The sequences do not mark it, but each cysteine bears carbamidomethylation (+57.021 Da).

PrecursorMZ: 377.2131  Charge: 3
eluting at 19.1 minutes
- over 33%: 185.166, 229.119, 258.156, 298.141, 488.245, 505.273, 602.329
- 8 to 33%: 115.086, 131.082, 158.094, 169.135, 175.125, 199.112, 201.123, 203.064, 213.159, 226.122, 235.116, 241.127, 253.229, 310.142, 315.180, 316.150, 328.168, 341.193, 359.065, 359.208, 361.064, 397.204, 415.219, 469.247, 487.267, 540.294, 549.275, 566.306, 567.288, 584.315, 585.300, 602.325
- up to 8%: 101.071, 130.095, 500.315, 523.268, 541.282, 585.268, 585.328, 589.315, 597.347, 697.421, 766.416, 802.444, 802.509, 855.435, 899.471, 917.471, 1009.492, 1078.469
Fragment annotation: 101.071 immonium Q, 158.094 y1-17, 185.166 a2, 201.123 internal SL, 203.064 internal DS, 213.159 b2, 229.119 internal LD, 258.156 y2-18, 298.141 internal LDS-18, 316.150 internal LDS, 359.208 y3-18, 397.204 b4-18, 415.219 b4, 487.267 y4-18, 488.245 y4-17, 505.273 y4, 584.315 y5-18, 585.300 y5-17, 602.325 y5, 802.444 y7, 917.471 y8
Best hit: VLDSLPQTTR (almost certain, 98%)
Formula: C48H84N14O17
Precursor mass error: +3.2 ppm
Share of listed intensity explained: 60%
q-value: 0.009
Residues the ladder does not order: V1-L2, Q7-R10

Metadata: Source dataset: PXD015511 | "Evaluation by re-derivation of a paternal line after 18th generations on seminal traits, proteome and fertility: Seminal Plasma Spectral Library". Source organism: Oryctolagus cuniculus. Recorded for this sample: strain: paternal line R; material: seminal plasma; extract: 1D SDS-PAGE gel slices, in-gel trypsin digest. The proteins were cleaved with trypsin. Note that the instrument was TripleTOF 5600.